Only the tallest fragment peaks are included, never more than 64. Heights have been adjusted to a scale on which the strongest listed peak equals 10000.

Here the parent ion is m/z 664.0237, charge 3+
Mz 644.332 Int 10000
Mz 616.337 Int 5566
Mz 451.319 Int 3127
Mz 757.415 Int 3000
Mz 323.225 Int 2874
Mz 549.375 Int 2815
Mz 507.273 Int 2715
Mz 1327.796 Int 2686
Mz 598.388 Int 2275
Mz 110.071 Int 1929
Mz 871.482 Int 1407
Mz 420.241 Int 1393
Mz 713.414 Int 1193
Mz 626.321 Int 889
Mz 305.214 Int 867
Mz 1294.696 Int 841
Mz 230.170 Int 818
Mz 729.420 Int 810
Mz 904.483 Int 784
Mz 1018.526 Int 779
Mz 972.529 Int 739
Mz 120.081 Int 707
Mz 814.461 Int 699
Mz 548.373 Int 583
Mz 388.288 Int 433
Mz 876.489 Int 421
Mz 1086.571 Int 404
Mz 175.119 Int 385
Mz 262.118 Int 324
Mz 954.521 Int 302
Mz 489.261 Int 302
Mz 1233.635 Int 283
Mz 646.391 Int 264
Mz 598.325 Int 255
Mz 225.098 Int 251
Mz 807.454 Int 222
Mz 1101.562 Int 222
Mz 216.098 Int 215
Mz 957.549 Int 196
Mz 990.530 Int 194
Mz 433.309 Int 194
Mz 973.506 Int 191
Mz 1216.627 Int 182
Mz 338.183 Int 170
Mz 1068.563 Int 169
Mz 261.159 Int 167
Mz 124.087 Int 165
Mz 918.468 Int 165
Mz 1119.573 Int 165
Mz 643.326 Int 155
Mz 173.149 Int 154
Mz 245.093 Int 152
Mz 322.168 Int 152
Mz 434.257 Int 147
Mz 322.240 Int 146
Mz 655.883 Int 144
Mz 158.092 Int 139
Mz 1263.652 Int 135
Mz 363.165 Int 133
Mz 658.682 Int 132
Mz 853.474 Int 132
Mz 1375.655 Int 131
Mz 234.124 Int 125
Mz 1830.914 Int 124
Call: [TMTpro]-DSHLFNTGTDFK[TMTpro] (prob. 0.99)
Modified residues: a TMTpro tag on the N-terminus and a TMTpro tag on K12 | Chemical formula: C77[13C]14H138N18[15N]4O27 | Calculated monoisotopic mass: 1989.0453 Da | Backbone bonds with an ion: 11 of 11 | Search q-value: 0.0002 | Organism: Mus musculus | Neutral mass: 1989.049 Da | Residues whose order the peaks leave open: none
Fragment ions:
451.319	y_1
598.388	y_2
713.414	y_3
814.461	y_4
871.482	y_5
972.529	y_6
1086.571	y_7
1233.635	y_8
420.241	b_1
507.273	b_2
644.332	b_3
757.415	b_4
904.483	b_5
1018.526	b_6
1119.573	b_7
433.309	y_1-H2O
853.474	y_5-H2O
954.521	y_6-H2O
1068.563	y_7-H2O
489.261	b_2-H2O
626.321	b_3-H2O
1101.562	b_7-H2O
616.337	a_3
729.420	a_4
876.489	a_5
990.530	a_6
216.098	NT internal
225.098	SH internal
234.124	FN-CO internal
261.159	LF internal
262.118	FN internal
338.183	SHL internal
363.165	FNT internal
110.071	immonium H
120.081	immonium F
305.214	whole tag

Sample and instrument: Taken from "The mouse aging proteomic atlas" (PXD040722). Sample source (organism): Mus musculus. Experimental condition: strain: C57BL/6J; genotype: wild type; mixed in run: ages 6, 15, 24 and 30 months. Digestion was done with trypsin. Mass spectrometer used: Orbitrap Fusion Lumos.